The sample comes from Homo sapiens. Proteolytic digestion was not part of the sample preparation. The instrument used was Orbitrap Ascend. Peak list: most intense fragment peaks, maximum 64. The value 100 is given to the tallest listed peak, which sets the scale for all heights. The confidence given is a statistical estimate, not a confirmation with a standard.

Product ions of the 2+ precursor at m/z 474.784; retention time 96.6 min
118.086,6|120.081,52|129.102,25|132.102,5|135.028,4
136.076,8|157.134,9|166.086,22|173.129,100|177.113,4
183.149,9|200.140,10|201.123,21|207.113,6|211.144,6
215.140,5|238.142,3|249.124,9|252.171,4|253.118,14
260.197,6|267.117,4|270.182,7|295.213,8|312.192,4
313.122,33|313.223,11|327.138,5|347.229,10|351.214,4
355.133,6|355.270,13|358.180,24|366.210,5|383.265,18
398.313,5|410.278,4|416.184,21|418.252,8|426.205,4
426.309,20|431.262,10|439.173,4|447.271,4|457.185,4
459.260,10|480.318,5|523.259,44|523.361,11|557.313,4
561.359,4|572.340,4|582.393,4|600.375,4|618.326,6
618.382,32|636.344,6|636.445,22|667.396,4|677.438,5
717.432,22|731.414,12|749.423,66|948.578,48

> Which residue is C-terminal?
That is phenylalanine (F).

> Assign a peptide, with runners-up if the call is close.
AKILPIM[+15.9949]F
P(correct): 0.99

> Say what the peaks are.
166.086: y(1) +F; 313.122: y(2) +M[+15.9949]; 426.205: y(3) +I; 523.259: y(4) +P; 636.344: y(5) +L; 749.423: y(6) +I; 200.140: b(2) +AK; 313.223: b(3) +I; 426.309: b(4) +L; 523.361: b(5) +P; 636.445: b(6) +I; 249.124: y(2)-CH4SO; 459.260: y(4)-CH4SO; 295.213: b(3)-H2O; 398.313: a(4); 355.270: internal KIL; 358.180: internal PIM[+15.9949]; 120.081: imm. F

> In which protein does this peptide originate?
Serine/threonine-protein phosphatase 2A 56 kDa regulatory subunit gamma isoform (PPP2R5C, Q13362), residues 364 to 371.